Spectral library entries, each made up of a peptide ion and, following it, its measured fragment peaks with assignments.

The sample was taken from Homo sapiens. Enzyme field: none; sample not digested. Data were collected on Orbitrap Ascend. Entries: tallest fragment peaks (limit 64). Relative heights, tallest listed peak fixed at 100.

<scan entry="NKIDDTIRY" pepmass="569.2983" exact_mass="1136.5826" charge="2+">
<mass>119.049 123.044 129.102 136.076 147.044 165.055 182.071 182.081 209.092 223.108 226.119 237.124 243.145 251.102 253.118 265.118 269.114 283.129 303.146 320.172 369.173 418.707 434.706 464.228 470.260 483.234 487.183 512.279 517.271 559.252 559.764 560.307 560.793 667.339 668.320 673.345 681.335 691.352 727.354 737.335 738.354 753.387 755.346 757.364 774.391 782.371 792.399 808.410 824.401 826.422 839.403 854.416 867.401 895.453 911.444 916.456 926.435 927.462 936.423 937.445 954.435 955.460 973.472 1136.428</mass>
<I>6 4 13 73 4 32 3 68 5 8 6 7 4 5 3 5 37 51 9 5 3 4 3 4 4 7 3 6 5 3 7 7 13 6 4 3 14 7 6 7 13 4 21 3 6 16 5 10 4 100 18 96 70 24 3 8 8 16 12 30 20 69 11 15</I>
<label>"" "" "" "imm Y" "" "" "" "y(1)" "" "" "b(2)-17" "" "b(2)" "" "" "" "" "" "" "y(2)-18" "" "" "" "" "" "" "" "y(8)^2" "" "" "" "" "" "y(5)" "" "" "" "" "" "" "" "" "" "" "" "y(6)" "" "" "" "" "" "" "" "y(7)" "" "" "" "" "" "" "" "" "" ""</label>
</scan>
Match confidence: confident, 99%

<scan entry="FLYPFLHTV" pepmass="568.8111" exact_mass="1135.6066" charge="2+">
<mass>110.071 120.081 133.086 136.076 137.060 165.055 166.086 177.112 183.042 185.165 195.122 201.053 216.098 219.134 227.175 233.165 249.160 251.128 251.150 261.160 279.171 283.174 327.201 338.183 356.193 357.176 357.202 363.166 368.160 369.032 374.241 392.252 410.261 415.714 428.272 451.268 481.693 495.273 496.255 515.261 533.270 551.066 551.233 596.319 599.394 609.341 616.345 643.325 658.339 695.386 711.347 712.473 713.399 756.409 771.274 783.512 808.415 841.377 858.414 876.458 885.549 921.489 922.080 971.502</mass>
<I>1 33 10 14 2 2 14 3 5 2 1 5 6 3 2 31 2 4 2 13 2 2 2 3 5 2 3 7 2 100 3 2 3 2 7 3 2 3 2 2 2 3 2 2 2 3 2 4 2 3 2 2 27 7 2 3 3 2 37 33 2 6 2 14</I>
<label>"imm H" "imm F" "" "imm Y" "" "" "" "" "" "" "" "" "" "y(2)" "" "a(2)" "" "" "" "b(2)" "" "" "" "y(3)-18" "y(3)" "" "y(6)^2" "" "" "" "" "" "" "" "" "y(4)-18" "" "y(8)^2" "" "" "" "" "" "PFLHT internal" "" "" "y(5)" "" "" "y(6)-18" "" "" "y(6)" "" "" "" "" "" "" "y(7)" "" "" "" ""</label>
</scan>
Match confidence: confident, 99%

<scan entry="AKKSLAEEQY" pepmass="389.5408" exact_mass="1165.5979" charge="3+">
<mass>110.071 119.049 120.081 123.044 129.066 129.102 130.050 136.076 147.044 155.118 165.055 166.086 173.092 173.129 182.081 188.105 195.088 195.113 200.140 201.087 222.124 223.064 231.113 240.098 240.134 241.082 247.108 250.681 277.119 281.051 293.114 351.531 383.204 385.187 401.202 403.165 403.199 411.228 415.240 462.255 468.244 518.785 527.790 528.351 571.393 599.387 636.348 640.331 647.262 658.338 680.336 682.424 710.421 728.429 793.457 839.462 857.475 871.406 874.509 904.491 938.473 1067.553 1085.563 1165.666</mass>
<I>5 12 30 5 4 46 3 100 8 3 28 5 3 6 27 3 4 3 4 3 3 5 3 5 10 9 9 6 3 3 4 9 3 4 3 6 5 3 3 4 5 3 3 5 9 8 3 3 4 3 4 4 20 16 14 34 19 6 12 5 6 18 14 19</I>
<label>"" "" "" "" "" "" "" "imm Y" "" "" "" "" "" "" "y(1)" "" "" "" "b(2)" "" "" "" "" "" "" "" "" "" "" "" "y(2)-17" "" "" "" "SLAE internal" "" "" "" "" "" "" "" "" "b(5)" "a(6)" "b(6)" "" "" "" "" "" "" "b(7)-18" "b(7)" "" "b(8)-18" "b(8)" "" "" "" "" "" "" ""</label>
</scan>
Match confidence: confident, 99%

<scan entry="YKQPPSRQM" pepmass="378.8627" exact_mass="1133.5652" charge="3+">
<mass>110.072 112.051 112.087 119.049 120.081 129.102 133.032 136.076 147.044 150.059 157.109 165.055 166.087 175.119 181.098 182.082 205.098 207.113 209.092 210.905 222.124 239.151 240.135 264.667 267.145 268.177 274.155 285.156 285.204 292.166 305.181 309.193 309.656 335.193 340.534 343.192 358.182 364.713 372.556 372.892 382.211 412.801 420.225 434.220 461.759 472.255 504.225 521.250 521.319 584.314 592.357 594.301 600.295 601.283 605.345 618.303 699.331 715.359 756.487 891.525 964.731 1020.583 1043.639 1133.673</mass>
<I>6 3 4 9 19 43 5 100 4 5 5 4 4 5 5 5 6 14 4 5 5 5 6 4 4 3 3 6 4 19 4 4 4 11 5 4 6 4 4 8 5 5 31 7 4 23 8 35 15 4 33 4 6 9 4 49 4 16 21 6 3 37 27 59</I>
<label>"" "" "imm R-17" "" "" "" "" "imm Y" "" "y(1)" "" "" "" "" "" "" "" "" "" "" "" "" "" "" "" "" "b(2)-18" "" "" "b(2)" "" "" "y(5)^2" "" "" "" "y(6)^2" "" "" "" "" "" "b(3)" "y(3)" "" "" "y(4)-17" "y(4)" "" "" "" "" "y(5)-18" "y(5)-17" "" "y(5)" "" "y(6)" "" "" "" "" "" ""</label>
</scan>
Match confidence: confident, 98%